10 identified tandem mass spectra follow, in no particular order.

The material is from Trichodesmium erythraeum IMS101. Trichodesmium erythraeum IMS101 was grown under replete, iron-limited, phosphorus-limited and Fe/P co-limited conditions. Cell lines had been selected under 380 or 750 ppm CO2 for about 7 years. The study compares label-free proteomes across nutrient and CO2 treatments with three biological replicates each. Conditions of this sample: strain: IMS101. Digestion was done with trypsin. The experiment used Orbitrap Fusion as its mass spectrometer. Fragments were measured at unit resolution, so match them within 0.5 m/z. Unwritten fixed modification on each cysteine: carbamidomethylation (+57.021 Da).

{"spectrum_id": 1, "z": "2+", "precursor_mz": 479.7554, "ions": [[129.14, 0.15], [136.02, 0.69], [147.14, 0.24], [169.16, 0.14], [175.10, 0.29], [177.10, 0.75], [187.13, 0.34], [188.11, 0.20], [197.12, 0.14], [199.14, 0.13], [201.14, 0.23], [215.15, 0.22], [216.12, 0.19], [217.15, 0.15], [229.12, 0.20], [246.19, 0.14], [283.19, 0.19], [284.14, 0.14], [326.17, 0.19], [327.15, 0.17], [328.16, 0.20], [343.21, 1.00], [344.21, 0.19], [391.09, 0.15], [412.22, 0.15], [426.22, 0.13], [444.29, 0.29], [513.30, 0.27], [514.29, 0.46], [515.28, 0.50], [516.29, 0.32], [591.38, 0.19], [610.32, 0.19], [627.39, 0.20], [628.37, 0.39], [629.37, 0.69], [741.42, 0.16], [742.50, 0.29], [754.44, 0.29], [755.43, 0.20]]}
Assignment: GFYFTPVK, probability 99%
Elemental formula: C49H67N9O11
Precursor error: +0.3 ppm
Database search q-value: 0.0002
Fragment ions: 343.21 is y3, 177.10 is a2, 136.02 is immonium Y, 515.28 is b4, 187.13 is b2-H2O, 444.29 is y4, 754.44 is y6, 147.14 is y1, 591.38 is y5, 129.14 is y1-H2O, 246.19 is y2

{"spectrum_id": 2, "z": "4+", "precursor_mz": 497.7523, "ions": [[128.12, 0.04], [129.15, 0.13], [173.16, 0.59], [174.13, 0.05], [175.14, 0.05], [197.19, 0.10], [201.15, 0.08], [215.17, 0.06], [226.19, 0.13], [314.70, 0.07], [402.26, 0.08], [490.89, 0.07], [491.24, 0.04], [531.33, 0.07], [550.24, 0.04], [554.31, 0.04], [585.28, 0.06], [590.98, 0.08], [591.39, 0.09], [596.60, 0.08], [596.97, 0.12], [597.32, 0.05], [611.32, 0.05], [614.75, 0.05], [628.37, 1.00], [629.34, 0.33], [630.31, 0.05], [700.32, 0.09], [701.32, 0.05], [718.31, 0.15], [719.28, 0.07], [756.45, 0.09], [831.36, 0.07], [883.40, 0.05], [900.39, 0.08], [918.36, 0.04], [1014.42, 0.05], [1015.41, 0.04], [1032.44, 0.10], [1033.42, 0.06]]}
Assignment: SIEMGREDLSNKPENIR, probability 99%
Elemental formula: C81H138N26O30S
Precursor error: +0.4 ppm
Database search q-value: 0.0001
Fragment ions: 628.37 is y5, 173.16 is a2, 629.34 is y5 isotope, 596.97 is y15 3+, 756.45 is y6, 201.15 is b2, 900.39 is b8-H2O, 402.26 is y3, 531.33 is y4, 314.70 is y5 2+, 611.32 is y5-NH3, 918.36 is b8

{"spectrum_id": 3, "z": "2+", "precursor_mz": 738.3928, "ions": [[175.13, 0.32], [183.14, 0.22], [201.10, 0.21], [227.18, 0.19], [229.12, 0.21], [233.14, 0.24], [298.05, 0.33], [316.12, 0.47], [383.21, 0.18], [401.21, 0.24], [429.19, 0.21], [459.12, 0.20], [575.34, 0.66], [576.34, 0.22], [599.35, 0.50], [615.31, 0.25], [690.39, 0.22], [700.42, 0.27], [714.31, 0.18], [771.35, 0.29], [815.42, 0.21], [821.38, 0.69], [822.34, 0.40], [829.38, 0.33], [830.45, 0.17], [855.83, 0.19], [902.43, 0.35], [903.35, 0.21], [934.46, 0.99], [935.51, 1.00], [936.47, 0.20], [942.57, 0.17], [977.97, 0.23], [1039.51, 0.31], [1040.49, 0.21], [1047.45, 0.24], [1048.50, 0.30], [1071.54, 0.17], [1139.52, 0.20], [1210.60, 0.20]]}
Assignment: EADLILMDVSLTR, probability 99%
Elemental formula: C63H110N16O22S
Precursor error: +0.6 ppm
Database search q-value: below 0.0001
Fragment ions: 934.46 is y8, 821.38 is y7, 575.34 is y5, 316.12 is b3, 822.34 is y7 isotope, 298.05 is b3-H2O, 175.13 is y1, 1047.45 is y9, 401.21 is a4, 183.14 is b2-H2O, 690.39 is y6, 576.34 is y5 isotope, 201.10 is b2, 429.19 is b4

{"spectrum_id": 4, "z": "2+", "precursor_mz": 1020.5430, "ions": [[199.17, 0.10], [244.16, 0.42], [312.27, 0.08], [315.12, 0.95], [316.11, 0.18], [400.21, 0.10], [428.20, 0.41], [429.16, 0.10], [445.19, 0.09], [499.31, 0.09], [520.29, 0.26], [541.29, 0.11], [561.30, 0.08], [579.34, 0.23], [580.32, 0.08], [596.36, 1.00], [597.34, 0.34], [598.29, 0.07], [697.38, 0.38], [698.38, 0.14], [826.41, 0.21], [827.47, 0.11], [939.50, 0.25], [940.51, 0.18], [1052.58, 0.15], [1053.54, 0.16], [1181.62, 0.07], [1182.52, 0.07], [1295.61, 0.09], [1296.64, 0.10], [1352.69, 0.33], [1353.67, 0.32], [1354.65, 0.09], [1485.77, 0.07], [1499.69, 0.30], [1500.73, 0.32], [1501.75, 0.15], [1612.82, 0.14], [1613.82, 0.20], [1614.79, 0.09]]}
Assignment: DQAIIFGNEILETPPQVR, probability 99%
Elemental formula: C91H146N24O29
Precursor error: +1.3 ppm
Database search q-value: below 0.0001
Fragment ions: 596.36 is y5, 315.12 is b3, 244.16 is b2, 428.20 is b4, 697.38 is y6, 597.34 is y5 isotope, 1352.69 is y12, 1500.73 is y13 isotope, 1353.67 is y12 isotope, 1499.69 is y13, 939.50 is y8, 579.34 is y5-NH3, 826.41 is y7, 940.51 is y8 isotope, 1052.58 is y9, 698.38 is y6 isotope, 1612.82 is y14, 827.47 is y7 isotope, 541.29 is b5, 400.21 is a4, 429.16 is b4 isotope, 1296.64 is y11 isotope, 1295.61 is y11, 499.31 is y4, 580.32 is y5-NH3 isotope, 1181.62 is y10

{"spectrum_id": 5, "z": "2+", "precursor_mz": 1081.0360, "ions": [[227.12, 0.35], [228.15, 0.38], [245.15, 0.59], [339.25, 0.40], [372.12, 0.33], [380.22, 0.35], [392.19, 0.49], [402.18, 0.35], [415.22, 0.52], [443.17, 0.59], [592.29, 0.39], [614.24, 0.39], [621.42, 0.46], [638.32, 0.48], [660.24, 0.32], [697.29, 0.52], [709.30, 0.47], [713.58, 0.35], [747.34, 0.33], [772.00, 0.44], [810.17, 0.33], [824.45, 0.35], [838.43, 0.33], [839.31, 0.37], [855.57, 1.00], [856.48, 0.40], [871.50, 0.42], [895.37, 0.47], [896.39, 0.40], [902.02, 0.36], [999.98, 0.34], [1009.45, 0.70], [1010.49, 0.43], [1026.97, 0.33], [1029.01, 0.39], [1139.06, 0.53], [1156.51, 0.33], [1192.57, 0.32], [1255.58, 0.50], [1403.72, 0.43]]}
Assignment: IGVSGTPFFVM[+15.9949]NGETFSGAVK, probability 90%
Elemental formula: C98H149N23O30S
Precursor error: +0.6 ppm
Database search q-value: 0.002
Fragment ions: 1009.45 is y10, 1255.58 is y12, 709.30 is y7, 895.37 is y9, 1010.49 is y10 isotope, 339.25 is b4-H2O, 228.15 is y2-H2O, 1156.51 is y11, 838.43 is y8

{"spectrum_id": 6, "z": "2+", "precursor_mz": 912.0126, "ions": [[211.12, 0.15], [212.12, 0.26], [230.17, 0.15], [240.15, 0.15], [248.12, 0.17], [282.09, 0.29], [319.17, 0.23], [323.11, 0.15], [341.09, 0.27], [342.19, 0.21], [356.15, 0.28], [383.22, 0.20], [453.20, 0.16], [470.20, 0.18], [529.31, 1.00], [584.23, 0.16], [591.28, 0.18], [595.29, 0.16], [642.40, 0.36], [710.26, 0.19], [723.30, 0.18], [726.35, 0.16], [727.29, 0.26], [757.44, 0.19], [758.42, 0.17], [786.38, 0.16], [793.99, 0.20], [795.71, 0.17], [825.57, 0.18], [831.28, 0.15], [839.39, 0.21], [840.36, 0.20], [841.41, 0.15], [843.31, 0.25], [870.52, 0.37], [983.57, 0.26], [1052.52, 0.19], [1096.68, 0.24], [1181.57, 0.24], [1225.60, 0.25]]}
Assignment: NPEEKEIIIDLPLATK, probability 99%
Elemental formula: C82H139N19O27
Precursor error: +1.0 ppm
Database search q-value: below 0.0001
Fragment ions: 529.31 is y5, 870.52 is y8, 642.40 is y6, 341.09 is b3, 727.29 is b6, 212.12 is b2, 983.57 is y9, 1225.60 is y11, 1181.57 is b10, 1096.68 is y10, 319.17 is y3, 840.36 is b7, 757.44 is y7, 710.26 is b6-NH3, 591.28 is b10 2+, 470.20 is b4, 248.12 is y2, 453.20 is b4-NH3, 230.17 is y2-H2O, 323.11 is b3-H2O

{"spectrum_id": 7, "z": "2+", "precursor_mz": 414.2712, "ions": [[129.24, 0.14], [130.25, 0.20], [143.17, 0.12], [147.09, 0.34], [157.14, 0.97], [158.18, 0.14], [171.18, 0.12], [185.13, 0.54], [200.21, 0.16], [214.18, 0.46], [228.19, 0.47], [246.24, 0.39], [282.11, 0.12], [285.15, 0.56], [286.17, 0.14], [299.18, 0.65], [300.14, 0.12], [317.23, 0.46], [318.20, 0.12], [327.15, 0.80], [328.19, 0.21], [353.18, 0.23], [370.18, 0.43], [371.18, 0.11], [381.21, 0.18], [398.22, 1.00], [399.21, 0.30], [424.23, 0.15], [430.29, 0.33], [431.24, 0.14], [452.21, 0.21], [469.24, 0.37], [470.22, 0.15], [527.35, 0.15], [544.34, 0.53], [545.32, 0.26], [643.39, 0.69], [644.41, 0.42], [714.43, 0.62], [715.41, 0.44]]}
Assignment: LAVNLAVK, probability 99%
Elemental formula: C38H70N10O10
Precursor error: +0.3 ppm
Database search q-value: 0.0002
Fragment ions: 398.22 is b4, 157.14 is a2, 643.39 is y6, 299.18 is y3-H2O, 714.43 is y7, 185.13 is b2, 544.34 is y5, 228.19 is y2-H2O, 317.23 is y3, 246.24 is y2, 147.09 is y1, 430.29 is y4, 399.21 is b4 isotope, 545.32 is y5 isotope, 381.21 is b4-NH3, 527.35 is y5-NH3

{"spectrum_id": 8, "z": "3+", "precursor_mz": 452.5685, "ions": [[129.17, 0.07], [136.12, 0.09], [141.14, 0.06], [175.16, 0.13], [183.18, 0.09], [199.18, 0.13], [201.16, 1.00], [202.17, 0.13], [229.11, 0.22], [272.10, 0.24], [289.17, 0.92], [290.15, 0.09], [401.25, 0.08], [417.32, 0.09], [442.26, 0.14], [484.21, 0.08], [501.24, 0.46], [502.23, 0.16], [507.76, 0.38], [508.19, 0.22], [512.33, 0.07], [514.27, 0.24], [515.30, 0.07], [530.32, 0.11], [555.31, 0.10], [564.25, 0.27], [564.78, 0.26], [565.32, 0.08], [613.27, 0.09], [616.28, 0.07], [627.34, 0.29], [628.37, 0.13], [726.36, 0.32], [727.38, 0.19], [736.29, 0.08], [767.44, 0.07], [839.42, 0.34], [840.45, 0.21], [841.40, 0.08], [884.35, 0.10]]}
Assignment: DLIIERDPDNR, probability 99%
Elemental formula: C56H94N18O21
Precursor error: -0.3 ppm
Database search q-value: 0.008
Fragment ions: 201.16 is a2, 289.17 is y2, 501.24 is y4, 507.76 is y8 2+, 564.25 is y9 2+, 272.10 is y2-NH3, 229.11 is b2, 502.23 is y4 isotope, 442.26 is y7-H2O 2+, 175.16 is y1, 884.35 is y7-NH3, 555.31 is y9-H2O 2+, 484.21 is y4-NH3, 616.28 is y5

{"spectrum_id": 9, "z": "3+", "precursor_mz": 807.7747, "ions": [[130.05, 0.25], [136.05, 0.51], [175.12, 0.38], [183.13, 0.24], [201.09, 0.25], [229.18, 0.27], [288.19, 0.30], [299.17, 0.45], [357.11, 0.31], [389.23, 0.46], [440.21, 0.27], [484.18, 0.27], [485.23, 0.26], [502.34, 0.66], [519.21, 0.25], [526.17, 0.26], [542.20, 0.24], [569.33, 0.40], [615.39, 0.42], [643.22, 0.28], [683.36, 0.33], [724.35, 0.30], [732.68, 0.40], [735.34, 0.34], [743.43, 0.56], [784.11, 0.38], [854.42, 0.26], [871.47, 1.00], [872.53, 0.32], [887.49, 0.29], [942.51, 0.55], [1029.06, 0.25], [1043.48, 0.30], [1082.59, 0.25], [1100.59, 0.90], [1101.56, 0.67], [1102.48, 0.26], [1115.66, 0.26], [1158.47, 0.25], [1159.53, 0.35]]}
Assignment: KVEVINFGVDGYGTAQQLLTLR, probability 99%
Elemental formula: C109H177N29O33
Precursor error: -1.7 ppm
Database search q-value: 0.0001
Fragment ions: 871.47 is y7, 1100.59 is y10, 502.34 is y4, 743.43 is y6, 942.51 is y8, 136.05 is immonium Y, 389.23 is y3, 615.39 is y5, 569.33 is b5, 175.12 is y1, 683.36 is b6, 872.53 is y7 isotope, 357.11 is b3, 288.19 is y2, 1043.48 is y9, 887.49 is b8, 854.42 is y7-NH3, 1082.59 is y10-H2O, 1158.47 is b11

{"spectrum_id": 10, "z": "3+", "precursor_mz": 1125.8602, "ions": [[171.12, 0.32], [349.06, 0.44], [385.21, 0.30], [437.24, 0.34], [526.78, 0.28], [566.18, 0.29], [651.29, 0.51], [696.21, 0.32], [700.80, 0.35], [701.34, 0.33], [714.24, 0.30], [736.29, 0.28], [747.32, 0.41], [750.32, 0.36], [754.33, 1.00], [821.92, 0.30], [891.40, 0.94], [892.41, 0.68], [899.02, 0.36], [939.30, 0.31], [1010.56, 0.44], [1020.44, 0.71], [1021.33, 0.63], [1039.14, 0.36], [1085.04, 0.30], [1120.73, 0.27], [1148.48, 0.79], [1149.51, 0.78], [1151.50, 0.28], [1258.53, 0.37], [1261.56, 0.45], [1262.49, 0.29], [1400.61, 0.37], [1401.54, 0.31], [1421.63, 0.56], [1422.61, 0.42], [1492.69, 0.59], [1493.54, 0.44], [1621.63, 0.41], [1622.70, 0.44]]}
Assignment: TCSPIQSSHSSEVVAALEACIQEHSTEYVR, probability 99%
Elemental formula: C140H223N41O52S2
Precursor error: +2.4 ppm
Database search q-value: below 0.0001
Fragment ions: 754.33 is y6, 891.40 is y7, 1148.48 is y9, 1020.44 is y8, 892.41 is y7 isotope, 1492.69 is y12, 1421.63 is y11, 651.29 is b12 2+, 1261.56 is y10, 1493.54 is y12 isotope, 349.06 is b3, 1622.70 is y13 isotope, 1422.61 is y11 isotope, 1621.63 is y13, 1258.53 is y22 2+, 1400.61 is b13, 750.32 is b14 2+, 1039.14 is y28 3+, 700.80 is b13 2+, 437.24 is y3, 939.30 is y16 2+, 1401.54 is b13 isotope, 1262.49 is y10 isotope, 566.18 is y4, 736.29 is y6-H2O